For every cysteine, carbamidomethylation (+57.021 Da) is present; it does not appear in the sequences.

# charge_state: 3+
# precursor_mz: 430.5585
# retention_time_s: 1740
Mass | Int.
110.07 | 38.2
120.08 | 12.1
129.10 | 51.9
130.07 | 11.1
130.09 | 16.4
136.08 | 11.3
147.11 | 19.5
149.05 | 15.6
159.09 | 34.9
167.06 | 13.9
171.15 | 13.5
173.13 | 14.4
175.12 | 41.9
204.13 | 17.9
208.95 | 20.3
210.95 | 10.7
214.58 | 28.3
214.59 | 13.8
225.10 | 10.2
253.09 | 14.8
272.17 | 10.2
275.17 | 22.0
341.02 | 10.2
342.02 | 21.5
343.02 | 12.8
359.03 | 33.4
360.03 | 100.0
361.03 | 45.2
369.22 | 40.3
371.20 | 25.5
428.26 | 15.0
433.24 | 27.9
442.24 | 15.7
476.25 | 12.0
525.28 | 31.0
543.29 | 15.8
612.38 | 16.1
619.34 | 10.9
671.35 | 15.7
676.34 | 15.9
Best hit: RVDATAGWSAAGK, probability 0.99
Modifications: none
Molecular formula: C55H88N18O18
Calculated mass: 1288.6524 Da
Precursor error: +1.0 ppm
Matched intensity: 34%
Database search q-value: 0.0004
Protein match: Cleavage and polyadenylation specificity factor subunit 1 (CPSF1, Q10570)
Order not fixed by the main ion series: R1-D3, S9-A10
Identified fragments:
147.11: y1
204.13: y2
275.17: y3
433.24: y5
676.34: y7
371.20: b3
442.24: b4
543.29: b5
671.35: b7
129.10: y1-H2O
130.09: y1-NH3
525.28: b5-H2O
159.09: imm(W)

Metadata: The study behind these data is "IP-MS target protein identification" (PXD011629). The proteins underwent trypsin digestion. Fragmentation technique: HCD.